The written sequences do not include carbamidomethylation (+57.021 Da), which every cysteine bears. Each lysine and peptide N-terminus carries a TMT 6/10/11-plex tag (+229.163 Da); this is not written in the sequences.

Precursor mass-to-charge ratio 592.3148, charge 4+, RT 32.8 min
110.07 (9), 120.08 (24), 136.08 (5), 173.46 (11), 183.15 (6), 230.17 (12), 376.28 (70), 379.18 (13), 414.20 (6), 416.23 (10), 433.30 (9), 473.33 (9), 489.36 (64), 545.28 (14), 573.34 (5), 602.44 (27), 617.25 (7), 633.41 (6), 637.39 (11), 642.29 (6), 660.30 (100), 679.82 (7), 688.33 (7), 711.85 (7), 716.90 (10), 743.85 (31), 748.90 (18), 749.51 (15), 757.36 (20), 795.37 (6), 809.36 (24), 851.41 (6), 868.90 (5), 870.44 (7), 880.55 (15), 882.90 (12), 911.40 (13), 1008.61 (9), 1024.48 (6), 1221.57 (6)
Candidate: ADEDPIM[Oxidation]GFHQMFLLK
Reliability: 0.99
Mods: oxidation on M7
Formula: C102[13C]8H170N22[15N]2O29S2
Calculated monoisotopic mass: 2365.2216 Da
Mass error: +3.6 ppm
Intensity explained: 80%
Cleavages seen: 12 of 15
Source protein: Nuclear transport factor 2 (NUTF2, P61970)
Location: 91-106
Species: Homo sapiens
Measured neutral mass: 2365.230 Da
Order taken from the database: A1-D2, M7-F9
Fragment ions: [(110.07, "immonium H"), (120.08, "immonium F"), (230.17, "tag ion"), (376.28, "y1"), (416.23, "b2"), (489.36, "y2"), (545.28, "b3"), (573.34, "y7(2+)"), (602.44, "y3"), (642.29, "b4-H2O"), (660.30, "b4"), (679.82, "b10(2+)"), (716.90, "y10-CH4SO(2+)"), (743.85, "b11(2+)"), (748.90, "y10(2+)"), (749.51, "y4"), (757.36, "b5"), (809.36, "b12(2+)"), (870.44, "b6"), (880.55, "y5"), (882.90, "b13(2+)"), (1008.61, "y6"), (1221.57, "b9")]

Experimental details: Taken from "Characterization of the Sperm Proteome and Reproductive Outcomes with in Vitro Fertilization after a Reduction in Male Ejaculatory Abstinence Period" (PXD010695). Organism of origin: Homo sapiens. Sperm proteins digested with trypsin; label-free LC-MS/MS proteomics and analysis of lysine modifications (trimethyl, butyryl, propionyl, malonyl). Sample conditions: material: sperm from semen; clinical group: normal. The proteins had been digested by trypsin. Setup: Orbitrap Fusion, HCD.